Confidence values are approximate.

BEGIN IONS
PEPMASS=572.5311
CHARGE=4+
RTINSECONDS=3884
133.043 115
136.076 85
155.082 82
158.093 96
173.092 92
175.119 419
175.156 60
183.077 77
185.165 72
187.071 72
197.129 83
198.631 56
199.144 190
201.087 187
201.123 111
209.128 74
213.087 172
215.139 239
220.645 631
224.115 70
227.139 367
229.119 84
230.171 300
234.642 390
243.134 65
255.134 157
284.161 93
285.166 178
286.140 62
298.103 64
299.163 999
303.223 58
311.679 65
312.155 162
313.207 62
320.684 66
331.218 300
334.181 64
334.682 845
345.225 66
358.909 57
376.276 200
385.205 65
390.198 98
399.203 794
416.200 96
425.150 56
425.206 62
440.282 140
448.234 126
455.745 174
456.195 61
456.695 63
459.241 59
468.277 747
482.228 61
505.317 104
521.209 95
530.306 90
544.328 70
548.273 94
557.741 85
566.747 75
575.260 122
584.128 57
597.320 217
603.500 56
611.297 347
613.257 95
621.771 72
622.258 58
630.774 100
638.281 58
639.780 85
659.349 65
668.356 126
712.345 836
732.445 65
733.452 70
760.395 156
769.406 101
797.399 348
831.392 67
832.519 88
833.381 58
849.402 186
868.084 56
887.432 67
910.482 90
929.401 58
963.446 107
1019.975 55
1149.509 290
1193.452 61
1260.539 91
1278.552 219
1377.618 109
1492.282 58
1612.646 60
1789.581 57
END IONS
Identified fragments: 133.043 imm(C(cam)); 136.076 imm(Y); 158.093 y1-NH3; 173.092 int EA-CO; 175.119 y1; 183.077 int EA-H2O; 187.071 int EG; 201.087 int EA; 201.123 int VE-CO; 215.139 int EI-CO; 229.119 int VE; 230.171 whole tag; 234.642 b2^2; 243.134 int EI; 286.140 int VEG; 299.163 b3^2; 303.223 a1; 331.218 b1; 334.682 b4^2; 390.198 b5-H2O^2; 399.203 b5^2; 416.200 y6-H2O^2; 425.150 int TYC[Carbamidomethyl]; 425.206 y6^2; 440.282 a2; 448.234 y3; 455.745 b6^2; 468.277 b2; 482.228 y7^2; 566.747 y9-NH3^2; 575.260 y9^2; 597.320 b3; 611.297 y4; 630.774 y10-H2O^2; 639.780 y10^2; 668.356 b4; 712.345 y5; 769.406 a5; 797.399 b5; 831.392 y6-H2O; 849.402 y6; 910.482 b6; 963.446 y7; 1149.509 y9; 1260.539 y10-H2O; 1278.552 y10; 1377.618 y11
Plausible peptides:
1. [TMT6plex]-THEAEIVEGENHTYC[Carbamidomethyl]IR	almost certain
PTMs: a TMT 6/10/11-plex tag on the N-terminus and carbamidomethylation on C15 | Chemical formula: C94[13C]4H152N27[15N]O33S | Share of listed intensity explained: 67% | Bonds covered: 14 of 16 | Species: Mus musculus | Order taken from the database: G9-E10, C15-I16

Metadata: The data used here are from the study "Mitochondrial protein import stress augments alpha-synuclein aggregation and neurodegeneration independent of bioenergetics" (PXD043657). Source species: Mus musculus. Sample details: material: spinal cord, Triton X-100 insoluble fraction; extract: 0.5% Triton X-100 insoluble fraction. Protease: trypsin. Spectrometer: Orbitrap Fusion Lumos.